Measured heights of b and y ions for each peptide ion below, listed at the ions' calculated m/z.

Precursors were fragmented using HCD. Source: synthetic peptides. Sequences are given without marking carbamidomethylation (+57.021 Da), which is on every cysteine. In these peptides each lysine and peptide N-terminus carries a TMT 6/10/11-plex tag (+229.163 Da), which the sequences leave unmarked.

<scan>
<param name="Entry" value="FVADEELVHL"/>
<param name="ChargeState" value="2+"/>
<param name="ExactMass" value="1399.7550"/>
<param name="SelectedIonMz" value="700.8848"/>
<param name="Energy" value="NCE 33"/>
<x>269.161 368.229 377.239 476.307 547.344 635.337 662.371 739.398 791.414 920.456 1033.540 1132.609</x>
<int>100 9 7 5 5 19 19 3 12 51 63 64</int>
<annotation>"y2" "y3" "b1" "b2" "b3" "b9++" "b4" "y6" "b5" "b6" "b7" "b8"</annotation>
</scan>

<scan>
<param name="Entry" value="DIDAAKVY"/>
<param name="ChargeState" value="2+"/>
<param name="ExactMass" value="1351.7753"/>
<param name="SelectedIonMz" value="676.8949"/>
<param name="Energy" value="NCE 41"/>
<x>182.081 345.197 458.281 536.824 573.308 586.358 638.407 644.345 709.445 715.382 780.482 895.509 1008.593</x>
<int>2 64 14 24 100 5 16 52 11 39 26 11 11</int>
<annotation>"y1" "b1" "b2" "b6++" "b3" "b7++" "y3" "b4" "y4" "b5" "y5" "y6" "y7"</annotation>
</scan>

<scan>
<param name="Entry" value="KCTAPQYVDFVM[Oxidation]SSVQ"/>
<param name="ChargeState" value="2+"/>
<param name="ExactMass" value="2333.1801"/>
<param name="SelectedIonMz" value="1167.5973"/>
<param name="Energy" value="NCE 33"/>
<x>147.076 246.145 420.209 567.244 587.428 666.313 703.897 747.459 761.410 834.945 848.506 884.479 919.544 957.997 1001.513 1045.029 1094.563 1144.655 1307.718 1406.787 1521.814 1668.882</x>
<int>10 5 2 4 7 1 19 2 100 60 7 52 29 17 7 5 3 6 9 10 9 4</int>
<annotation>"y1" "y2" "y4" "y5" "b1" "y6" "b8++" "b2" "b9++" "b10++" "b3" "b11++" "b4" "b12++" "b13++" "b14++" "b15++" "b6" "b7" "b8" "b9" "b10"</annotation>
</scan>

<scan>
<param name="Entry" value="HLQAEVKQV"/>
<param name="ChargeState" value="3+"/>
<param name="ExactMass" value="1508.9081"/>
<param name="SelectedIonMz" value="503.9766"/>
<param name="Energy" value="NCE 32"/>
<x>118.086 184.118 240.660 246.145 304.690 340.208 367.229 404.729 416.260 454.264 480.313 603.403 608.372 632.893 679.409 696.922 702.471 808.451 831.514 902.551 907.520</x>
<int>2 2 3 9 100 66 47 76 5 7 53 71 28 73 13 4 29 26 13 16 2</int>
<annotation>"y1" "b1++" "b2++" "y2" "b3++" "b4++" "b1" "b5++" "y5++" "b6++" "b2" "y3" "b3" "b7++" "b4" "b8++" "y4" "b5" "y5" "y6" "b6"</annotation>
</scan>

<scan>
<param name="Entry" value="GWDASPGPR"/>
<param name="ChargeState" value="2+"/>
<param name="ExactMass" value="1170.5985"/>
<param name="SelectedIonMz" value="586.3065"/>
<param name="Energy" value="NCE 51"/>
<x>175.119 272.172 287.192 329.193 426.246 473.271 513.278 584.315 588.298 659.335 699.342 746.367</x>
<int>21 8 28 4 22 12 4 24 100 18 2 6</int>
<annotation>"y1" "y2" "b1" "y3" "y4" "b2" "y5" "y6" "b3" "b4" "y7" "b5"</annotation>
</scan>

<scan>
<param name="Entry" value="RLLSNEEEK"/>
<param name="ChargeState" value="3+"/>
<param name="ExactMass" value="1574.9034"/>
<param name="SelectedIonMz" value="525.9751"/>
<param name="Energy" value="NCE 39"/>
<x>193.639 306.723 350.239 376.276 386.271 407.261 471.782 505.318 536.303 600.825 634.361 763.404 813.514 877.446 942.557 964.478 1071.600 1200.642</x>
<int>7 3 7 100 5 10 27 87 24 13 33 14 5 6 5 4 4 3</int>
<annotation>"b1++" "b3++" "b4++" "y1" "b1" "b5++" "b6++" "y2" "b7++" "b8++" "y3" "y4" "b5" "y5" "b6" "y6" "b7" "b8"</annotation>
</scan>

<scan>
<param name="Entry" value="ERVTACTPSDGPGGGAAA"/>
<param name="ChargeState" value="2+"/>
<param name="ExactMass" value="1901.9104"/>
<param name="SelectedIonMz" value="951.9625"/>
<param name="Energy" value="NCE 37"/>
<x>161.092 359.213 500.246 515.314 557.268 614.382 616.319 673.832 702.343 715.430 750.869 779.380 786.467 807.891 836.402 871.920 907.439 946.498 1047.545 1231.630 1346.657 1403.679 1557.753</x>
<int>6 3 12 4 12 2 5 100 22 3 6 13 4 21 41 22 7 4 16 5 33 14 2</int>
<annotation>"y2" "b1" "y7" "b2" "y8" "b3" "b9++" "b10++" "b11++" "b4" "b12++" "b13++" "b5" "b14++" "b15++" "b16++" "b17++" "b6" "b7" "b9" "b10" "b11" "b13"</annotation>
</scan>

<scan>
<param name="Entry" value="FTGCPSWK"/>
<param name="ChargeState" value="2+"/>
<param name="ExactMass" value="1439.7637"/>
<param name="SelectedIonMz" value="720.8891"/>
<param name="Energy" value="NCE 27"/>
<x>376.276 377.239 478.286 535.308 562.355 649.387 695.338 746.440 879.423 906.471 963.492 1064.540</x>
<int>64 70 39 20 23 9 82 100 15 11 30 41</int>
<annotation>"y1" "b1" "b2" "b3" "y2" "y3" "b4" "y4" "b6" "y5" "y6" "y7"</annotation>
</scan>